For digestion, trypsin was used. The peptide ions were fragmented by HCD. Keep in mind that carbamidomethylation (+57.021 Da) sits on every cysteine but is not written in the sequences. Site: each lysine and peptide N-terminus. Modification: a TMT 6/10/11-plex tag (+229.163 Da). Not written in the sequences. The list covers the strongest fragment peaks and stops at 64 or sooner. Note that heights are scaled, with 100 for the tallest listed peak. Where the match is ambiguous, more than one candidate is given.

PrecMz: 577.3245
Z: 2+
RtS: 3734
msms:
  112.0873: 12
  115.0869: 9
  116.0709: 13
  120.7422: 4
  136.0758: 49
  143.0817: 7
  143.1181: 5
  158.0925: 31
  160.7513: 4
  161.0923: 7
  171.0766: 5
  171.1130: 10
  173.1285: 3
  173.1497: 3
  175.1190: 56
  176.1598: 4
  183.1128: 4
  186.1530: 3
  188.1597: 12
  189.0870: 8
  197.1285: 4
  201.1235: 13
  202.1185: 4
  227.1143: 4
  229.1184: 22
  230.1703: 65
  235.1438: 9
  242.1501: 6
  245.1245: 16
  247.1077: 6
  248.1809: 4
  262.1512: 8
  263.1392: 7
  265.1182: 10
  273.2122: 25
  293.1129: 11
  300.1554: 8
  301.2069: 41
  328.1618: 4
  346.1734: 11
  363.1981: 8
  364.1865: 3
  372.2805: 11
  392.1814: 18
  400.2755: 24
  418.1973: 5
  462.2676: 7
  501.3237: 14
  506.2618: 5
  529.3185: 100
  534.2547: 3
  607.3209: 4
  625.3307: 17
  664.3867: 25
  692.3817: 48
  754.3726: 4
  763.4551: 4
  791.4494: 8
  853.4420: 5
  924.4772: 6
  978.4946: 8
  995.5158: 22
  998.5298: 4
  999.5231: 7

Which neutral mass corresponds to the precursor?
Using (m/z − 1.00728) × 2, the mass is 1152.634 Da.

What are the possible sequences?
AVEYVTSR
Assignment confidence: near certain, 99%

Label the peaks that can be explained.
b3 (529.32), whole tag (230.17), y1 (175.12), imm(Y) (136.08), b4 (692.38), b1 (301.21), y1-NH3 (158.09), a4 (664.39), a1 (273.21), b2 (400.28), VE internal (229.12), VEY internal (392.18), y5 (625.33), y2-NH3 (245.12), a3 (501.32), VT internal (201.12), imm(R-NH3) (112.09), a2 (372.28), y3-NH3 (346.17), EY internal (293.11), EY-CO internal (265.12), YV-CO internal (235.14), TS internal (189.09), y2 (262.15), b5 (791.45), y3 (363.20), YV internal (263.14), y4 (462.27), TS-CO internal (161.09), y7 (853.44), TS-H2O internal (171.08), y6 (754.37), a5 (763.46), VT-H2O internal (183.11), y5-H2O (607.32), YVT internal (364.19), VT-CO internal (173.13)

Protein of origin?
Regulatory protein zeste (prod, Q7JNE1), residues 223 to 230.

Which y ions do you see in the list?
y1, y2, y3, y4, y5, y6 and y7.

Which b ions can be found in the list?
b1, b2, b3, b4 and b5.